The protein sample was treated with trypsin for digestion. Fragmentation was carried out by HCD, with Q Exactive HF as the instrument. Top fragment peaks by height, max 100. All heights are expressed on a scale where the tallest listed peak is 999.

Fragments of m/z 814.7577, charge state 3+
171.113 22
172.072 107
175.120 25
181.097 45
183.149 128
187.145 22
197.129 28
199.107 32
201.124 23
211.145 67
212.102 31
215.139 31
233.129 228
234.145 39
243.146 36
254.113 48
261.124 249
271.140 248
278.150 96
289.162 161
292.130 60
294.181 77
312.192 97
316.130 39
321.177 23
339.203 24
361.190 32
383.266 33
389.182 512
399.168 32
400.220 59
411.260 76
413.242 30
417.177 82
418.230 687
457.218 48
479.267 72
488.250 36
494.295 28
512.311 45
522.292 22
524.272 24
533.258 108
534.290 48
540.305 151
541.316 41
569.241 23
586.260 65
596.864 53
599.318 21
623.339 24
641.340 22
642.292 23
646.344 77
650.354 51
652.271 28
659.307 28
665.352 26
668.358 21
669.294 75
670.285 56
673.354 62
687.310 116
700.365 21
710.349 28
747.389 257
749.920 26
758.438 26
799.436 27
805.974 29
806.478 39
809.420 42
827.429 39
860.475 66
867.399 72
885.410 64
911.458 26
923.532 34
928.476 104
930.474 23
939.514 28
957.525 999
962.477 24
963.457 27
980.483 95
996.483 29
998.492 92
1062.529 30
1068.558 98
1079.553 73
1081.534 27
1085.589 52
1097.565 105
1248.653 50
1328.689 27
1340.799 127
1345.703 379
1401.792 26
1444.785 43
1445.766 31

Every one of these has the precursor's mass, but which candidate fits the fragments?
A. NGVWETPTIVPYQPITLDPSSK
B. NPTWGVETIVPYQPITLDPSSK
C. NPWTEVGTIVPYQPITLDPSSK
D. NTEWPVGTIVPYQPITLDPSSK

NGVWETPTIVPYQPITLDPSSK (A). b and y ions matched: 21 for A, 18 for B, 18 for C and 17 for D.

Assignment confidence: high
Ion assignments: y9 at 957.525 | y4 at 418.230 | internal PYQ at 389.182 | y12 at 1345.703 | y7 at 747.389 | internal PY at 261.124 | b3 at 271.140 | internal PY-28 at 233.129 | internal PITLD at 540.305 | internal PI-28 at 183.149 | b6 at 687.310 | y5 at 533.258 | b2 at 172.072 | b10 at 1097.565 | y10-17 at 1068.558 | internal PTI at 312.192 | b9-18 at 980.483 | b9 at 998.492 | internal WET at 417.177 | internal PTI-18 at 294.181 | y6 at 646.344 | internal PTIV at 411.260 | b6-18 at 669.294 | b10-18 at 1079.553 | y9^2+ at 479.267 | b8-18 at 867.399 | internal PI at 211.145 | y8 at 860.475 | b5 at 586.260 | b8 at 885.410 | y12^2+ at 673.354 | internal YQ at 292.130 | y4-18 at 400.220 | b6-17 at 670.285 | y10 at 1085.589 | y11 at 1248.653 | b3-17 at 254.113 | b4 at 457.218 | y10-18^2+ at 534.290 | internal TP-18 at 181.097 | internal WE at 316.130 | y2 at 234.145 | a3 at 243.146 | internal VPYQ at 488.250 | internal WET-18 at 399.168 | internal TP at 199.107 | internal TI at 215.139 | internal TPTI at 413.242 | y9-18 at 939.514 | internal VP at 197.129 | internal QPI at 339.203 | y3 at 321.177 | b5-17 at 569.241 | internal TP-28 at 171.113 | internal TI-28 at 187.145 | internal PYQPIT at 700.365 | internal PYQPI at 599.318